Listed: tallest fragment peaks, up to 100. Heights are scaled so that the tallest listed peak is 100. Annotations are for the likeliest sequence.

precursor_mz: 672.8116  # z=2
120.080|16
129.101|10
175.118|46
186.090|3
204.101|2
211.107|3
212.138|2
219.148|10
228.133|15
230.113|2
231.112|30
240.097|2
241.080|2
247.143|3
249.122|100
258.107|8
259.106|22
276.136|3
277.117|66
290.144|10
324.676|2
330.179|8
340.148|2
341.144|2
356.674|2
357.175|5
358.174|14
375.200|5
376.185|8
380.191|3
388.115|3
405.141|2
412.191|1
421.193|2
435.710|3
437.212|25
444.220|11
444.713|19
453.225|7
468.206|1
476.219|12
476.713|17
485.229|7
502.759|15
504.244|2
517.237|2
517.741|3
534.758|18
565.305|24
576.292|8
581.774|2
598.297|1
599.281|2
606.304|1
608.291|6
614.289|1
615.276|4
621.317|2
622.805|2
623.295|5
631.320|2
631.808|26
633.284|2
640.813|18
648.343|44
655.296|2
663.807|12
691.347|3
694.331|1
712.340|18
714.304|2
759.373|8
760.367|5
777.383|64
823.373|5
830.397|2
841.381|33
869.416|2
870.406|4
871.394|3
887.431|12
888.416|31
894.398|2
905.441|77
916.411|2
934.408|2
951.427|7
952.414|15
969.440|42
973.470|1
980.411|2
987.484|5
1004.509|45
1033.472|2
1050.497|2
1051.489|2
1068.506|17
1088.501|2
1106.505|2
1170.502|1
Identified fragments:
mz,ion
120.080,immonium F
175.118,y1
219.148,int. FV-CO
228.133,int. VQ
230.113,int. QE-CO
240.097,int. QE-H2O
247.143,int. FV
249.122,a2
258.107,int. QE
259.106,b2-H2O
276.136,int. M[+15.9949]K
277.117,b2
290.144,y2
324.676,y5-CH4SO++
356.674,y5++
357.175,int. VQE
358.174,b3-H2O
375.200,int. FVQ
376.185,b3
405.141,int. QEM[+15.9949]
412.191,y6-H2O++
421.193,y6++
437.212,y3
453.225,y7-CH4SO++
476.219,y7-H2O++
476.713,y7-NH3++
485.229,y7++
502.759,y8-CH4SO++
504.244,b4
534.758,y8++
565.305,y4
576.292,y9-CH4SO++
599.281,y9-H2O++
608.291,y9++
615.276,b5-H2O
633.284,b5
640.813,parent-CH4SO++
648.343,y5-CH4SO
663.807,parent-H2O++
694.331,y5-H2O
712.340,y5
777.383,y6-CH4SO
823.373,y6-H2O
841.381,y6
905.441,y7-CH4SO
951.427,y7-H2O
952.414,y7-NH3
969.440,y7
1004.509,y8-CH4SO
1050.497,y8-H2O
1051.489,y8-NH3
1068.506,y8
1106.505,b9-CH4SO
1170.502,b9
Best match: EFVQEM[+15.9949]KFDR, 0.99
Modified residues: oxidation on M6; Molecular formula: C59H89N15O19S; Calculated mass: 1343.6180 Da; Matched intensity: 79%; Cleavages seen: 9 of 9; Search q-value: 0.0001; Precursor neutral mass: 1343.609 Da

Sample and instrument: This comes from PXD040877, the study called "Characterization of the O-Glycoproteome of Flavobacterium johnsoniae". Sample origin: Flavobacterium johnsoniae UW101. The sample: strain: UW101; material: soluble fraction; extract: SDS-PAGE gel bands, trypsin digest. Proteins were proteolysed with trypsin. The mass spectrometer used for acquisition was Orbitrap Fusion Lumos.